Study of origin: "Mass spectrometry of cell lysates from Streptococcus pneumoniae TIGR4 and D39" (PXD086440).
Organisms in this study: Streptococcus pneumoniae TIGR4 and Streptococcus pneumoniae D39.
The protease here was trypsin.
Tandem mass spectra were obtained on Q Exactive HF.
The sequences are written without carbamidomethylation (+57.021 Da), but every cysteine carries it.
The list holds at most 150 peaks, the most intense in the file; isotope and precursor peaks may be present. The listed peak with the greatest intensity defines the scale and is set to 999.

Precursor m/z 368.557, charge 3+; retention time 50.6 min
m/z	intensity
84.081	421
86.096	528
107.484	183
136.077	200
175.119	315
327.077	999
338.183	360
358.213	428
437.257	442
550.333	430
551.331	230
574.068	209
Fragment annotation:
175.119  y1
338.183  y2
437.257  y3
550.333  y4
358.213  b4
84.081  imm K-17
86.096  imm L/I
136.077  imm Y
551.331  y4 M+1
Ranking:
  KTGAPVLVYR, probability 0.99
PTMs: none; Formula: C51H86N14O13; Theoretical neutral mass: 1102.6499 Da; Share of listed intensity explained: 71%; Backbone bonds with an ion: 5 of 9; Source protein: Capsular polysaccharide biosynthesis protein Cps4K (cps4K, A0A0H2UNG2); Residues: 138-147; Species: Streptococcus pneumoniae; Measured neutral mass: 1102.649 Da; Residues the ladder does not order: K1-A4, P5-V6